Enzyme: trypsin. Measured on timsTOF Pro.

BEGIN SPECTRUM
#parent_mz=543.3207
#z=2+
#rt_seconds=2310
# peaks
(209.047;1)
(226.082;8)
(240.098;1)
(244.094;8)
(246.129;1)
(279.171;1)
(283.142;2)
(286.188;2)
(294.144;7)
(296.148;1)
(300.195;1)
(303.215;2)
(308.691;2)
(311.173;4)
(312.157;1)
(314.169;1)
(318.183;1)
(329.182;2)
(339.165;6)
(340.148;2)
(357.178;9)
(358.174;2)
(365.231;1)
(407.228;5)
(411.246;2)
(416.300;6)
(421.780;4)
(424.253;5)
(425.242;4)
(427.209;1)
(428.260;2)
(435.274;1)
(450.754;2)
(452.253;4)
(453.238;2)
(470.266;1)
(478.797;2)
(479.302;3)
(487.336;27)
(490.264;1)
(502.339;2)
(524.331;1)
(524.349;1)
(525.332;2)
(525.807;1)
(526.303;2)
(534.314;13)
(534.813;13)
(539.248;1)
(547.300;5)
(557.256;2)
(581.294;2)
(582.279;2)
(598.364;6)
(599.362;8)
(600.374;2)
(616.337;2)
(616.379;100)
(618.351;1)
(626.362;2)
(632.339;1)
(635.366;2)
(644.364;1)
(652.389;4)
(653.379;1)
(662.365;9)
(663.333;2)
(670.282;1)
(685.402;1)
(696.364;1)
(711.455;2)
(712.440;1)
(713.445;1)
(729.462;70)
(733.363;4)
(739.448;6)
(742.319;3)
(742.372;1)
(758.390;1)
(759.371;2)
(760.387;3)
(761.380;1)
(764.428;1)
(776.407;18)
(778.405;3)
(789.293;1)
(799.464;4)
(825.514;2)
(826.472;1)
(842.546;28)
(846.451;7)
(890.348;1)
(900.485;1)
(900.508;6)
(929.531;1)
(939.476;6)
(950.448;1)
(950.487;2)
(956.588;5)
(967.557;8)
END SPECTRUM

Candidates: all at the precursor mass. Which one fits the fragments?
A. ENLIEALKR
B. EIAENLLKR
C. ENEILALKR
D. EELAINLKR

A, sequence ENLIEALKR. The b and y ion matches total 14 for A, 6 for B, 8 for C and 4 for D.

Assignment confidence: secure
Ion assignments: 226.082 -> b2-H2O, 244.094 -> b2, 286.188 -> y2-NH3, 303.215 -> y2, 308.691 -> y5^2, 314.169 -> IEA internal, 329.182 -> a3, 339.165 -> b3-H2O, 340.148 -> b3-NH3, 357.178 -> b3, 365.231 -> y6^2, 416.300 -> y3, 421.780 -> y7^2, 452.253 -> b4-H2O, 453.238 -> b4-NH3, 470.266 -> b4, 478.797 -> y8^2, 487.336 -> y4, 534.314 -> p-H2O^2, 534.813 -> p-NH3^2, 581.294 -> b5-H2O, 582.279 -> b5-NH3, 598.364 -> y5-H2O, 599.362 -> y5-NH3, 616.379 -> y5, 711.455 -> y6-H2O, 712.440 -> y6-NH3, 729.462 -> y6, 825.514 -> y7-NH3, 842.546 -> y7, 956.588 -> y8